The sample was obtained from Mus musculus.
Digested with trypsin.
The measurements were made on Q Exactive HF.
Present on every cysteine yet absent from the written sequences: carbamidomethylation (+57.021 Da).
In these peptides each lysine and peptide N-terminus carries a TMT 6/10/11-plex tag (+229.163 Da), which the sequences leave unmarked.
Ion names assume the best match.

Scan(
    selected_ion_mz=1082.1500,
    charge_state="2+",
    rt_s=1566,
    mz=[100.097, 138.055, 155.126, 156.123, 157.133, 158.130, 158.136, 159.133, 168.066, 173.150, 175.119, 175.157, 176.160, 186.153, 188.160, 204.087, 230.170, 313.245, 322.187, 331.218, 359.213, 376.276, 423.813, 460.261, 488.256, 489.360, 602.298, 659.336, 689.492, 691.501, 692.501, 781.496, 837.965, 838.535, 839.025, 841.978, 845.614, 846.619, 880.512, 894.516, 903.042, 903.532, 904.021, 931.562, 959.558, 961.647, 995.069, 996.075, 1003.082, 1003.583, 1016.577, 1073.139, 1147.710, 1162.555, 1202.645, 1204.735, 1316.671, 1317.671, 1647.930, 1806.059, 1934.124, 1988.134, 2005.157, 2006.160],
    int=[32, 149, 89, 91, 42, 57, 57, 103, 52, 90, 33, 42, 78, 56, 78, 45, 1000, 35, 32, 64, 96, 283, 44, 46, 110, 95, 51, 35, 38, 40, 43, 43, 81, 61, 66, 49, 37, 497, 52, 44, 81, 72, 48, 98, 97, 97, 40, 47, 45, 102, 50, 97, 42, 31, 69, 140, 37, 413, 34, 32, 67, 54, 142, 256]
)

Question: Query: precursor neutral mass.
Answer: The neutral mass is 2162.285 Da, from (m/z − 1.00728) × 2.

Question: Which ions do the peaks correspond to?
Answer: 376.276 is y1 +K | 489.360 is y2 +L | 846.619 is y3 +K | 961.647 is y4 +D | 1147.710 is y6 +GE | 1204.735 is y7 +G | 781.496 is y8^2 +K | 903.042 is y10^2 +EN | 359.213 is b1 +E | 488.256 is b2 +E | 602.298 is b3 +N | 959.558 is b4 +K | 1016.577 is b5 +G | 1202.645 is b7 +GE | 1317.671 is b8 +D | 659.336 is b8^2 | 837.965 is b9^2 +K | 894.516 is b10^2 +L | 331.218 is a1 | 460.261 is a2 | 931.562 is a4 | 1073.139 is precursor-H2O^2 | 230.170 is whole tag

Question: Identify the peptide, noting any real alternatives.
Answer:
* EENKGGEDKLK [99%]

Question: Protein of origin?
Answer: 14-3-3 protein epsilon (Ywhae, P62259), residues 70 to 80.

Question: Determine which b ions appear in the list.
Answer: b1, b2, b3, b4, b5, b7, b8, b9 and b10.

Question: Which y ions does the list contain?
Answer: y1, y2, y3, y4, y6, y7, y8 and y10.